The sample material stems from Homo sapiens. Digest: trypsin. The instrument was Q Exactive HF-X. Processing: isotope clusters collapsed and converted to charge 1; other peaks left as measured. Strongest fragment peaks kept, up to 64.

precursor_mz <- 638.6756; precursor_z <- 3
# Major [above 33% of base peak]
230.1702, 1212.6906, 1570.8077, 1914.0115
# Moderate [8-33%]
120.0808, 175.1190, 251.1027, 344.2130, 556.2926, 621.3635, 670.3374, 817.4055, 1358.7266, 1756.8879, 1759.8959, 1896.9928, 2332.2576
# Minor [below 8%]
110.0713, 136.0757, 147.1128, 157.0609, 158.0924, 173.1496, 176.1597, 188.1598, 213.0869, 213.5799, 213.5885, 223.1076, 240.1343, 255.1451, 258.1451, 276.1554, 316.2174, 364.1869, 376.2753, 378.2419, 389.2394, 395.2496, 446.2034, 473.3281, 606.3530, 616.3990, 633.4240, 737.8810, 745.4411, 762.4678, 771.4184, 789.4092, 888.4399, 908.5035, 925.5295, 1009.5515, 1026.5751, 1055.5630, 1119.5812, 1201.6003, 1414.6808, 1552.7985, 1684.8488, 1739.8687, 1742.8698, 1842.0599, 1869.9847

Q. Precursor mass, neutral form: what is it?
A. It is 1913.005 Da, since (m/z − 1.00728) × 3 gives that value.

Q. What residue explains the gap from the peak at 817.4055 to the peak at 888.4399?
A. The gap amounts to 71.0344; the matching residue is alanine (A) at residue mass 71.0371.

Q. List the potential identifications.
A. (+229.16)-NPDGGFATYETK(+229.16)R
Certainty: 99%

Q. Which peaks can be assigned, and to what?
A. 120.0808 = Imm-F, 136.0757 = Imm-Y, 158.0924 = y1-NH3, 175.1190 = y1, 230.1702 = cleaved tag, 316.2174 = a1, 344.2130 = b1, 556.2926 = b3, 616.3990 = y3-NH3, 633.4240 = y3, 670.3374 = b5, 745.4411 = y4-NH3, 762.4678 = y4, 789.4092 = a6, 817.4055 = b6, 888.4399 = b7, 908.5035 = y5-NH3, 925.5295 = y5, 1009.5515 = y6-NH3, 1026.5751 = y6, 1358.7266 = y10, 1552.7985 = y12-H2O, 1570.8077 = y12, 1914.0115 = precursor

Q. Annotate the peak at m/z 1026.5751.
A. The peak at m/z 1026.5751 belongs to y6, i.e. the last 6 residues (TYETKR), charge 1+.